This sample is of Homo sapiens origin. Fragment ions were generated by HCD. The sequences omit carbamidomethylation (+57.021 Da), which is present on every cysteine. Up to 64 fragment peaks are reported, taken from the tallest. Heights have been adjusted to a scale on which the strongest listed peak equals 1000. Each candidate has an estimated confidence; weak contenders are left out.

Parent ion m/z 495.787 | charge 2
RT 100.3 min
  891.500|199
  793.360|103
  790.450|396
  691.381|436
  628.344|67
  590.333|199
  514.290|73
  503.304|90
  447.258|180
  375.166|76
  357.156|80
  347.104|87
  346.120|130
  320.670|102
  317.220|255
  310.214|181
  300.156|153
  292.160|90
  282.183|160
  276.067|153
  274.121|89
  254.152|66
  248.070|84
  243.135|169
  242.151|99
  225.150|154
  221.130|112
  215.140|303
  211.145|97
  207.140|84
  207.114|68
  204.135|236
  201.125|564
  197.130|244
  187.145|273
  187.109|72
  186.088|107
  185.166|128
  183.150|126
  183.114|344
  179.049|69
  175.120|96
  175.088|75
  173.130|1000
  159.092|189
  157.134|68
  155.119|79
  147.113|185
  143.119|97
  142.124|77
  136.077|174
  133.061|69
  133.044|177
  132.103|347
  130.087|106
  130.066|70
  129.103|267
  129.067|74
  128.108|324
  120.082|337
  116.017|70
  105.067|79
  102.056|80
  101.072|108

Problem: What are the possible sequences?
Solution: VTVTSWLGK
ID confidence: 99%

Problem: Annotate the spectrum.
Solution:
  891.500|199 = y8
  793.360|103 = n/a
  790.450|396 = y7
  691.381|436 = y6
  628.344|67 = n/a
  590.333|199 = y5
  514.290|73 = n/a
  503.304|90 = y4
  447.258|180 = n/a
  375.166|76 = int TSW
  357.156|80 = int TSW-H2O
  347.104|87 = n/a
  346.120|130 = n/a
  320.670|102 = n/a
  317.220|255 = y3
  310.214|181 = n/a
  300.156|153 = n/a
  292.160|90 = n/a
  282.183|160 = b3-H2O
  276.067|153 = n/a
  274.121|89 = int SW
  254.152|66 = n/a
  248.070|84 = n/a
  243.135|169 = n/a
  242.151|99 = n/a
  225.150|154 = n/a
  221.130|112 = n/a
  215.140|303 = n/a
  211.145|97 = n/a
  207.140|84 = n/a
  207.114|68 = n/a
  204.135|236 = y2
  201.125|564 = b2
  197.130|244 = n/a
  187.145|273 = n/a
  187.109|72 = y2-NH3
  186.088|107 = n/a
  185.166|128 = n/a
  183.150|126 = n/a
  183.114|344 = b2-H2O
  179.049|69 = n/a
  175.120|96 = n/a
  175.088|75 = n/a
  173.130|1000 = a2
  159.092|189 = immonium W
  157.134|68 = n/a
  155.119|79 = n/a
  147.113|185 = y1
  143.119|97 = n/a
  142.124|77 = n/a
  136.077|174 = n/a
  133.061|69 = n/a
  133.044|177 = n/a
  132.103|347 = n/a
  130.087|106 = y1-NH3
  130.066|70 = n/a
  129.103|267 = y1-H2O
  129.067|74 = n/a
  128.108|324 = n/a
  120.082|337 = n/a
  116.017|70 = n/a
  105.067|79 = n/a
  102.056|80 = n/a
  101.072|108 = n/a

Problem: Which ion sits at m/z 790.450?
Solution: The ion at m/z 790.450 is y7, corresponding to the last 7 residues (VTSWLGK), charge 1+.